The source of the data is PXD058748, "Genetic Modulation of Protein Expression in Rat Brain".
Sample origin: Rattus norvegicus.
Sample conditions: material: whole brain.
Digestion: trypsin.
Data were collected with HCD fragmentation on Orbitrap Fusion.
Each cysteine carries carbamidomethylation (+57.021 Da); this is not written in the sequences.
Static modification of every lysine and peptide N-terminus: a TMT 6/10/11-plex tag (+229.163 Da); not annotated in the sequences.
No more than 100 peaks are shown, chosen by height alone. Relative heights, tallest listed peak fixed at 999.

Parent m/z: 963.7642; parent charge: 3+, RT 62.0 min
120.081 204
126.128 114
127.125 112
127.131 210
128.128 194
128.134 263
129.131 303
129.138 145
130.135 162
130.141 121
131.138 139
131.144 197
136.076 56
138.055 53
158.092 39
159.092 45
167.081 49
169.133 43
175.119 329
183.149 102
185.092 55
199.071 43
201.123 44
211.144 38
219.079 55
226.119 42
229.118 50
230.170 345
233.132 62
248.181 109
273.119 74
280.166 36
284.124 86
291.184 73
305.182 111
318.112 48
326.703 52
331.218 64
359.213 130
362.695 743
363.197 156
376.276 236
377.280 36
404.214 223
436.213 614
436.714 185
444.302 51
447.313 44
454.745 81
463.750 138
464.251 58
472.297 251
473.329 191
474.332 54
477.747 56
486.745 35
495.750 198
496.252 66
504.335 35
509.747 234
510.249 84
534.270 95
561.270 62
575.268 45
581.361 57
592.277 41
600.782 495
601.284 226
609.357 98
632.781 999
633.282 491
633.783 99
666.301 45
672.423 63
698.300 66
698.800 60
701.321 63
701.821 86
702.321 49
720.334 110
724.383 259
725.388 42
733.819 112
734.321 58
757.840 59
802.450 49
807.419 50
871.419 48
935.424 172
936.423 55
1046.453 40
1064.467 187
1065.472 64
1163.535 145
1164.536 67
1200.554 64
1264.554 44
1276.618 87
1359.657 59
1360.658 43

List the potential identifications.
ELHDM(ox)FMDMAM(ox)LVESQGEMIDR (99%)

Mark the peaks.
Imm-F (120.08); tag reporter (126.13); tag reporter (127.13); tag reporter (127.13); tag reporter (128.13); tag reporter (128.13); tag reporter (129.13); tag reporter (129.14); tag reporter (130.14); tag reporter (130.14); tag reporter (131.14); tag reporter (131.14); y1-NH3+ (158.09); y1+ (175.12); int VE-CO (201.12); int AM(ox) (219.08); int VE (229.12); whole tag (230.17); y2-NH3+ (273.12); b3++ (305.18); int DMA (318.11); a1+ (331.22); b1+ (359.21); b4++ (362.70); b4++ iso1 (363.20); b5++ (436.21); b5++ iso1 (436.71); a2+ (444.30); b2+ (472.30); b6++ (509.75); b6++ iso1 (510.25); y4+ (534.27); b7++ (575.27); a3+ (581.36); b3+ (609.36); b8++ (632.78); b8++ iso1 (633.28); b8++ iso2 (633.78); b9++ (698.30); b9++ iso1 (698.80); y6+ (720.33); b4+ (724.38); b4+ iso1 (725.39); b10++ (733.82); b10++ iso1 (734.32); b5-CH4SO+ (807.42); b5+ (871.42); y8+ (935.42); y8+ iso1 (936.42); y9-H2O+ (1046.45); y9+ (1064.47); y9+ iso1 (1065.47); y10+ (1163.54); y10+ iso1 (1164.54); b8-CH4SO+ (1200.55); b8+ (1264.55); y11+ (1276.62); y12-CH4SO+ (1359.66); y12-CH4SO+ iso1 (1360.66)